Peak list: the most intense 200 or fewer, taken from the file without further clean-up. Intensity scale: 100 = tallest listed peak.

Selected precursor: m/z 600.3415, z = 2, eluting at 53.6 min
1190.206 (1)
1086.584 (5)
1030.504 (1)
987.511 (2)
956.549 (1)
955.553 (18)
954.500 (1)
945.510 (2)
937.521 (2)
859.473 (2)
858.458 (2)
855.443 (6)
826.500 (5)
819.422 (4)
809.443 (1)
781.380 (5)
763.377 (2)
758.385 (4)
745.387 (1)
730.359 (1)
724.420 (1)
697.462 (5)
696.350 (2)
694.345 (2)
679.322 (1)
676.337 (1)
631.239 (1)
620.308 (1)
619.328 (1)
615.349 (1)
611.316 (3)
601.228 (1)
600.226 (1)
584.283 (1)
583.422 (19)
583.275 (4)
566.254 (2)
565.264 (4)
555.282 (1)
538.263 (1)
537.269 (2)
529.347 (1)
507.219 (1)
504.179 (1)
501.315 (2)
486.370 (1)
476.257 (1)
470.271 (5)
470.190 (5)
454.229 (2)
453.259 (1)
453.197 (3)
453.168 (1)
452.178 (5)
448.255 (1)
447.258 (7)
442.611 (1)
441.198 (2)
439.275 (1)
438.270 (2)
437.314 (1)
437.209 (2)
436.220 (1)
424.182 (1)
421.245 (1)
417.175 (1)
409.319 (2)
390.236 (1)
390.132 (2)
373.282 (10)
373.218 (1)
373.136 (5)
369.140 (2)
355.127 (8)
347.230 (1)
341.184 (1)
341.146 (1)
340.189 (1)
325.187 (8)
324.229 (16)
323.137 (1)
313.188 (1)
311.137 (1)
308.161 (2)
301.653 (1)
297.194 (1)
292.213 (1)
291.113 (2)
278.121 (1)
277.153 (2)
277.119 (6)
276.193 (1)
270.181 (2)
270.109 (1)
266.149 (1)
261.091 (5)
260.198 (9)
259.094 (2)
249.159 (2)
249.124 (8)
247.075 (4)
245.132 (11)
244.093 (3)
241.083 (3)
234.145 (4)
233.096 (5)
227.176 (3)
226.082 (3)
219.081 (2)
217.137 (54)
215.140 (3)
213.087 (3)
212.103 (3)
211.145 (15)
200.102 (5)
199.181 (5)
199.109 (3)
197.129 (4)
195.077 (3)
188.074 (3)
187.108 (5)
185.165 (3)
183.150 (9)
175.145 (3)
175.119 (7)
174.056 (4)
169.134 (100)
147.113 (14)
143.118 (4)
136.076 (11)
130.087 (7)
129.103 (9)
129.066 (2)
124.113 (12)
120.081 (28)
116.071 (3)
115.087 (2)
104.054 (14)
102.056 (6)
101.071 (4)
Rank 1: LMEENPLLLK [confident, 99%]
Molecular formula: C54H94N12O16S; Theoretical neutral mass: 1198.6631 Da; Share of listed intensity explained: 36%; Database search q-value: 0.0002
Identified fragments:
| m/z | ion |
|---|---|
| 147.113 | y1+ +K |
| 260.198 | y2+ +L |
| 373.282 | y3+ +L |
| 486.370 | y4+ +L |
| 583.422 | y5+ +P |
| 292.213 | y5++ |
| 697.462 | y6+ +N |
| 826.500 | y7+ +E |
| 955.553 | y8+ +E |
| 1086.584 | y9+ +M |
| 245.132 | b2+ +LM |
| 129.103 | y1-H2O+ |
| 130.087 | y1-NH3+ |
| 217.137 | a2+ |
| 323.137 | internal-ENP-H2O |
| 324.229 | internal-PLL |
| 325.187 | internal-NPL |
| 341.146 | internal-ENP |
| 355.127 | internal-EEN-H2O |
| 373.136 | internal-EEN |
| 390.132 | internal-MEE |
| 437.314 | internal-PLLL |
| 438.270 | internal-NPLL |
| 454.229 | internal-ENPL |
| 470.190 | internal-EENP |
| 504.179 | internal-MEEN |
| 102.056 | immonium E |
| 104.054 | immonium M |
| 439.275 | internal-NPLL M+1 |
| 956.549 | y8+ M+1 |
Likely also present: MDVPFYTATR (2+, m/z 600.79): y1+ 175.119, b2+ 247.075, y4+ 448.255, y5+ 611.316, y6+ 758.385, y7+ 855.443, y8+ 954.500

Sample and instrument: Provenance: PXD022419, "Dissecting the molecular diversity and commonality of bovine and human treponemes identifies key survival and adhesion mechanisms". Sample details: organism: Treponema sp. T19; material: cell pellet. Proteins were subjected to digestion with trypsin. Acquired on Q Exactive.